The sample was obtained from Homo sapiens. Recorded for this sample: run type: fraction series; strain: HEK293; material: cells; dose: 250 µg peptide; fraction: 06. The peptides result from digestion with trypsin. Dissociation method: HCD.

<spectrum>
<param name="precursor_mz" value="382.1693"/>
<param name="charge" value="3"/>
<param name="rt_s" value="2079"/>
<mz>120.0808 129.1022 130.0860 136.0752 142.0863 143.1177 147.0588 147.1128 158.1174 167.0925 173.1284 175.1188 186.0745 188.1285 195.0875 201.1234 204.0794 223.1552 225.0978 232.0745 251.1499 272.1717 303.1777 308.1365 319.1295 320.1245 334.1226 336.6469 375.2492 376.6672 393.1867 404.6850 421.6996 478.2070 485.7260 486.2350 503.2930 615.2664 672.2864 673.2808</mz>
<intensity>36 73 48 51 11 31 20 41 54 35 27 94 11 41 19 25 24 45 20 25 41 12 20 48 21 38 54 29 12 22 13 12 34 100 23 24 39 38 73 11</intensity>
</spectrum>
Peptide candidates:
1) (+43.01)-MGAGLGHGMDR: 99%
Molecular formula: C44H73N17O15S2; Precursor error: -4.6 ppm; Bond coverage: 8 of 10; Protein match: Heterogeneous nuclear ribonucleoprotein M (HNRNPM, P52272); Location: 419-429; Precursor neutral mass: 1143.486 Da
Ion assignments: a1 147.0588 | y1 175.1188 | a2 204.0794 | b2 232.0745 | y5++ 308.1365 | y6++ 336.6469 | y7++ 393.1867 | y8++ 421.6996 | y4 478.2070 | y10++ 485.7260 | y5 615.2664 | y6 672.2864